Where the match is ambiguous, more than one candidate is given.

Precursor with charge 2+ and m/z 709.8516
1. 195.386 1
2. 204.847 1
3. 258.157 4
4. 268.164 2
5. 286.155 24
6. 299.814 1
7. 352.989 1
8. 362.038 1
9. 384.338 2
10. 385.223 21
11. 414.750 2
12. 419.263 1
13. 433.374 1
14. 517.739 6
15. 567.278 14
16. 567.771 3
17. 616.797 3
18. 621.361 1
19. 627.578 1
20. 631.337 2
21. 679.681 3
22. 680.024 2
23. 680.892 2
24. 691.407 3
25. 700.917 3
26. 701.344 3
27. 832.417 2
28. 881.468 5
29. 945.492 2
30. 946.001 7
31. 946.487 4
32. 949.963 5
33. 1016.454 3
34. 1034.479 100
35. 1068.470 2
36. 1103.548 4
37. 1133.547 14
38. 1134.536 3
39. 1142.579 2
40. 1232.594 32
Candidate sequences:
* VWVPSDKSGFEPA (confidence 90%)
Mods: none
Chemical formula: C66H95N15O20
Monoisotopic mass: 1417.6878 Da
Error: +0.6 ppm
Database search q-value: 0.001
Species: Homo sapiens
Fragment matches: 258.157 (a2) | 286.155 (b2) | 385.223 (b3) | 517.739 (y10 2+) | 567.278 (y11 2+) | 616.797 (b11 2+) | 701.344 (prec-NH3 2+) | 1034.479 (y10) | 1103.548 (b10) | 1133.547 (y11) | 1232.594 (b11)

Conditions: Species: Homo sapiens. Sample conditions: material: peripheral blood mononuclear cells; clinical group: acute myeloid leukemia; extract: HLA-bound peptides (immunoprecipitation). Proteolytic digestion was not part of the sample preparation. Tandem mass spectra were obtained by CID.